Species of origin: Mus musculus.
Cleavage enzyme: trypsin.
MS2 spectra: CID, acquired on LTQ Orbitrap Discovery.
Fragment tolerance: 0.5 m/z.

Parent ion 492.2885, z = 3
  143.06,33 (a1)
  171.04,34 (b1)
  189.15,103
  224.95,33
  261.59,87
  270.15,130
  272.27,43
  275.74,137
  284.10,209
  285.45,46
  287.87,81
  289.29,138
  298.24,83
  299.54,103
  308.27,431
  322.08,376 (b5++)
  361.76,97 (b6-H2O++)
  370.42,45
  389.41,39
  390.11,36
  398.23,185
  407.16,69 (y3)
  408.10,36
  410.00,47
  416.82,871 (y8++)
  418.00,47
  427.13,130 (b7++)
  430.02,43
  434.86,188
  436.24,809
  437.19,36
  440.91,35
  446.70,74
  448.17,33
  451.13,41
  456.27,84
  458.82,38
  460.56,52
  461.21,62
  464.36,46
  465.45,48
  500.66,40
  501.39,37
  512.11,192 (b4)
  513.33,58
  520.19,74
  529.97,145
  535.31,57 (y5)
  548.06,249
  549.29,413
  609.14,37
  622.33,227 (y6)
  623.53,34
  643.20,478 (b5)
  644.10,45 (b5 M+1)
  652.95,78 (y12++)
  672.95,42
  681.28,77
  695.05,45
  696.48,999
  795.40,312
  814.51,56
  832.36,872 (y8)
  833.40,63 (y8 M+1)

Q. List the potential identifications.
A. (cam)-IKNVMPLSAGLFK [0.85]; or none of these [0.15]

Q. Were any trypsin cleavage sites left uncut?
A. 1, after K2.

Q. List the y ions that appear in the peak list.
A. y3, y5, y6, y8 and y12.

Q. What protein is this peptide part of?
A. Ryanodine receptor 2 (Ryr2, E9Q401), residues 1561 to 1573.